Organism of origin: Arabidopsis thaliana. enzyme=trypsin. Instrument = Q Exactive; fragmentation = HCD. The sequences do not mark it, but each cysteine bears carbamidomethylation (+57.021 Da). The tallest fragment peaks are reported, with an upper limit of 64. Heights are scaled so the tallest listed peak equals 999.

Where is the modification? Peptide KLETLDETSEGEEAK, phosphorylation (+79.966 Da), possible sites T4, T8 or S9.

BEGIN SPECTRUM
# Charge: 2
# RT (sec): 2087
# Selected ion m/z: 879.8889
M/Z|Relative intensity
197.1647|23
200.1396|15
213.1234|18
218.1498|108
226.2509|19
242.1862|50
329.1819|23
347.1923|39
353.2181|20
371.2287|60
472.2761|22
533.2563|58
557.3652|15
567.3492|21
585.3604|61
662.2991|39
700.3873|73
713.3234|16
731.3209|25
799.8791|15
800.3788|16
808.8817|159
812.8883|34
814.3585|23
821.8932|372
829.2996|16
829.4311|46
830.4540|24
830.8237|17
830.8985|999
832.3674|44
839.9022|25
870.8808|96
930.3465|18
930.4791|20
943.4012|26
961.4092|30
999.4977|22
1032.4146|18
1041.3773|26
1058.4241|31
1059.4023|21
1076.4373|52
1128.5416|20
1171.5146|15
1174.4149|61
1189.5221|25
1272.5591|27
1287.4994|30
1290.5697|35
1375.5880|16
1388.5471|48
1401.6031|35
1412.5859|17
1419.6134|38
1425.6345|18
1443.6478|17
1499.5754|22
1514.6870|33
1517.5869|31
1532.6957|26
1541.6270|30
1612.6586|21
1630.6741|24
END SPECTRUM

Modification site S9, peptide KLETLDETS[Phospho]EGEEAK. Take y7 at 829.2996 and b8 at 930.4791: this evidence fits S9 and not T8. When tested against b5 at 585.3604, b6 at 700.3873 and y10 at 1174.4149, the placement at S9 holds and the placement at T4 does not.

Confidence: 99%
Peak annotations: y2-H2O = 200.1396, y2 = 218.1498, b2 = 242.1862, y3-H2O = 329.1819, y3 = 347.1923, b3-H2O = 353.2181, b3 = 371.2287, b4 = 472.2761, y5 = 533.2563, a5 = 557.3652, b5-H2O = 567.3492, b5 = 585.3604, y6 = 662.2991, b6 = 700.3873, y7-H3PO4 = 731.3209, y7 = 829.2996, b7 = 829.4311, parent-H3PO4++ = 830.8985, y8-H3PO4 = 832.3674, parent-H2O++ = 870.8808, y8 = 930.3465, b8 = 930.4791, y9-H3PO4 = 961.4092, b9-H3PO4 = 999.4977, y9-H2O = 1041.3773, y10-H3PO4 = 1076.4373, b10-H3PO4 = 1128.5416, y10 = 1174.4149, y11-H3PO4 = 1189.5221, y11 = 1287.4994, y12-H3PO4 = 1290.5697, y12 = 1388.5471, b12 = 1412.5859, y13-H3PO4 = 1419.6134, b13-H3PO4 = 1443.6478, y13-H2O = 1499.5754, b14-H3PO4 = 1514.6870, y13 = 1517.5869, y14-H3PO4 = 1532.6957, b13 = 1541.6270, b14 = 1612.6586, y14 = 1630.6741